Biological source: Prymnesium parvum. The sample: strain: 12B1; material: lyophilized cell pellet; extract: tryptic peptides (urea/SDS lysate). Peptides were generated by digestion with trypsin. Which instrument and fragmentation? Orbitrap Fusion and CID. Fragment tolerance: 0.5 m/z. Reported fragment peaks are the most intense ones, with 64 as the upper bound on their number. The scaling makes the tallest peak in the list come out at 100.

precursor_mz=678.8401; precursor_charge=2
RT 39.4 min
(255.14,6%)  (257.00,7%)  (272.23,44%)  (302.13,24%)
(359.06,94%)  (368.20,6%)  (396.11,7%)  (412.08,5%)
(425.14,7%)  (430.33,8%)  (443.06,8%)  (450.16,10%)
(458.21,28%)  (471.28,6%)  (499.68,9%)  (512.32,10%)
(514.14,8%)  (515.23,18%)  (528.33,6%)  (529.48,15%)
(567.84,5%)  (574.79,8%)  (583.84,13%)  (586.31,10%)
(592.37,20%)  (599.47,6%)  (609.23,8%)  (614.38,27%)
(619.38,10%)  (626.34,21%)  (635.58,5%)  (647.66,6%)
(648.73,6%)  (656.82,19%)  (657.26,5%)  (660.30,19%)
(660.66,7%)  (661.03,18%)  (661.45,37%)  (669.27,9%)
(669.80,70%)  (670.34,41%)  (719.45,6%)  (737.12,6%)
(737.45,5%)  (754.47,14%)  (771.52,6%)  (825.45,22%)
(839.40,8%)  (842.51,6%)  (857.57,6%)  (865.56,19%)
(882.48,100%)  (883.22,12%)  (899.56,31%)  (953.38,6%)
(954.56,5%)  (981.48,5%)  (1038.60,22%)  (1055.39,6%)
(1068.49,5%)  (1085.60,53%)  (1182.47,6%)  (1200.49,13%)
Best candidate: [+42.0106]-MQGVGAQNTRPR
Confidence in the match: 0.99
Competing matches: n/a
Modifications: acetylation on the N-terminus; Precursor error: -5.3 ppm; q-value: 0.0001; Protein's organism: Prymnesium parvum; Observed mass: 1355.666 Da
Interpreted peaks: y2-NH3+ (255.14); y2+ (272.23); b2+ (302.13); b3+ (359.06); a4+ (430.33); b4+ (458.21); y4-NH3+ (512.32); b5+ (515.23); y10++ (528.33); y4+ (529.48); b6+ (586.31); y11++ (592.37); y5-NH3+ (626.34); p-H2O++ (669.80); y6-NH3+ (754.47); y6+ (771.52); y7-NH3+ (825.45); y7+ (842.51); y8-NH3+ (882.48); y8+ (899.56); y9-NH3+ (981.48); y10-NH3+ (1038.60); b10-NH3+ (1068.49); b10+ (1085.60); b11+ (1182.47)